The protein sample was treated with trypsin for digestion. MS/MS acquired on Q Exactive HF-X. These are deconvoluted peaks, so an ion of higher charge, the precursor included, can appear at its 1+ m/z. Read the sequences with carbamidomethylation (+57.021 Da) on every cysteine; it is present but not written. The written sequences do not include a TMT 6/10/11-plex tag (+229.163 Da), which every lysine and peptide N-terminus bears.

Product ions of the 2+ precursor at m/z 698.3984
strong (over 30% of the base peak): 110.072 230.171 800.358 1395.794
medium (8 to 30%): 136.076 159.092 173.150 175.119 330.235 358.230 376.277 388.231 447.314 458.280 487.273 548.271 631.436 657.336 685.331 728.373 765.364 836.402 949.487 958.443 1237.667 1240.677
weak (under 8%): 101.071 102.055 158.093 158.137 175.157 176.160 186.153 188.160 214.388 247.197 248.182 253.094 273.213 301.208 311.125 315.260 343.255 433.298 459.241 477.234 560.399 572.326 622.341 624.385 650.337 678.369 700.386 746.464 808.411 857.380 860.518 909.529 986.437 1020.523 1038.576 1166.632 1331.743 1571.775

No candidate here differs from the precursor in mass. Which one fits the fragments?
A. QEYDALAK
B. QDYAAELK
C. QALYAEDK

Option A, QEYDALAK. Counting the matched b and y ions gives 14 for A, 4 for B and 4 for C.

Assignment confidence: 0.99
Peak labels:
intact tag 230.171
precursor 1395.794
b4 765.364
y1 376.277
immonium Y 136.076
y4 631.436
y2 447.314
b1 358.230
b5 836.402
b2 487.273
a1 330.235
b6 949.487
y6 909.529
y3 560.399
y7 1038.576
b7 1020.523
y5 746.464
a5 808.411
b3 650.337
immonium E 102.055
immonium Q 101.071
a3 622.341